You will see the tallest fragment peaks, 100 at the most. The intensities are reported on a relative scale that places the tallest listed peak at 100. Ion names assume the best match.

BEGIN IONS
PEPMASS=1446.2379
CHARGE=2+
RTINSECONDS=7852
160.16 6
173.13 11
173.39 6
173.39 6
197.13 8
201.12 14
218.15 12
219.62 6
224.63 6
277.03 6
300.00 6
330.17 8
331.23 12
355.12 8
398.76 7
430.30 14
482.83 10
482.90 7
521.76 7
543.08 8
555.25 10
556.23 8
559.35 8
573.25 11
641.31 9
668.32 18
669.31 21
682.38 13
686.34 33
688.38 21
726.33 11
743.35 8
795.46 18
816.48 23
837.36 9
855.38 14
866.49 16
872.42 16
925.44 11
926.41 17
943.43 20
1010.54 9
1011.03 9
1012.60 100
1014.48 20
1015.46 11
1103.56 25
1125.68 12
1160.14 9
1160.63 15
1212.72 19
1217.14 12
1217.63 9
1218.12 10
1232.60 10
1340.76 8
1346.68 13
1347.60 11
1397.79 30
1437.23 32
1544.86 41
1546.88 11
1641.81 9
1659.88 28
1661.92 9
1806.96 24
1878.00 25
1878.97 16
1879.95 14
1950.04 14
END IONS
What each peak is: a2 173.13, PV internal 197.13, b2 201.12, y2 218.15, b3 330.17, y3 331.23, y4 430.30, b5-18 555.25, b5-17 556.23, y5 559.35, b5 573.25, b6-18 668.32, b6-17 669.31, PVKEEV internal 682.38, b6 686.34, y6 688.38, b7-17 726.33, b7 743.35, y7 816.48, b8-17 855.38, b9-18 925.44, b9-17 926.41, b9 943.43, y19^2 1010.54, y9 1012.60, b10 1014.48, y21^2 1103.56, y10 1125.68, y22^2 1160.14, y22^2 M+1 1160.63, y11 1212.72, y23^2 1217.14, b12 1232.60, y12 1340.76, b13 1347.60, y13 1397.79, precursor-18^2 1437.23, y14 1544.86, y15 1659.88, y16 1806.96, y17 1878.00
What it could be:
1) SLEENLGEAAAFDFGQSLPVKEEVLAK (confidence 0.99)
Formula: C129H203N31O44
Monoisotopic mass: 2890.4600 Da
Cleavages seen: 23 of 26
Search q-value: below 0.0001
Species: Enterocloster citroniae
Measured neutral mass: 2890.461 Da
Residues whose order the peaks leave open: S1-L2, P19-V20, A26-K27

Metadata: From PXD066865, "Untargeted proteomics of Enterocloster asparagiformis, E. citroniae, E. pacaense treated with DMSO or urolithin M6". Recorded for this sample: material: cell lysate; treatment: vehicle (DMSO); time: 4 h. Proteins were proteolysed with trypsin. Acquisition instrument: Orbitrap Fusion.